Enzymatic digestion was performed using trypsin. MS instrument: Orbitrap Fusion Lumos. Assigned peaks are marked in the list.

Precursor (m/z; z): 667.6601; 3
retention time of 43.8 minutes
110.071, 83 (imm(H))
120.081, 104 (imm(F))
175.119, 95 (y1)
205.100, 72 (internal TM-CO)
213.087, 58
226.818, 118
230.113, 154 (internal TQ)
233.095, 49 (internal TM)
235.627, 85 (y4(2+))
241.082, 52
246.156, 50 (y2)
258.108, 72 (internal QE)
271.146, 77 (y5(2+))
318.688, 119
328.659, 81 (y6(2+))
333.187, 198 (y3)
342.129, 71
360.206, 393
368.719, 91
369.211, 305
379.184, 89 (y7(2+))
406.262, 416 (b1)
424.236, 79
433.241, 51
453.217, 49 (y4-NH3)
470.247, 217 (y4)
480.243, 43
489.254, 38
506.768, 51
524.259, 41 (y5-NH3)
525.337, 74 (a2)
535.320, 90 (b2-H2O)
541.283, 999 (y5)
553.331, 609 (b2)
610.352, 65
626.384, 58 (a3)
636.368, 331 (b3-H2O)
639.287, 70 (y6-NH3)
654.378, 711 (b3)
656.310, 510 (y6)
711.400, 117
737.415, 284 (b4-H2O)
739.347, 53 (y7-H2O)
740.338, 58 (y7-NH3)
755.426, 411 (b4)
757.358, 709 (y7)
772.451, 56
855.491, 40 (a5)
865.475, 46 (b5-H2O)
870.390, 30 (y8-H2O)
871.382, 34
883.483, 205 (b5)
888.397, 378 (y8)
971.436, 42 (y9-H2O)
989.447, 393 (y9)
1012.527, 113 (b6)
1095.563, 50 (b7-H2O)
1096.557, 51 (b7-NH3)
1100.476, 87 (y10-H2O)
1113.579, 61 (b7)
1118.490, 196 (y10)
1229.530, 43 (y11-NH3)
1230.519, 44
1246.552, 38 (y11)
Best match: (+304.21)-TFTTQETMTN(+0.98)AHSAR [99%]
Calculated monoisotopic mass: 1999.9594 Da
Error: -0.5 ppm
Bonds covered: 14 of 14
Residues the ladder does not order: none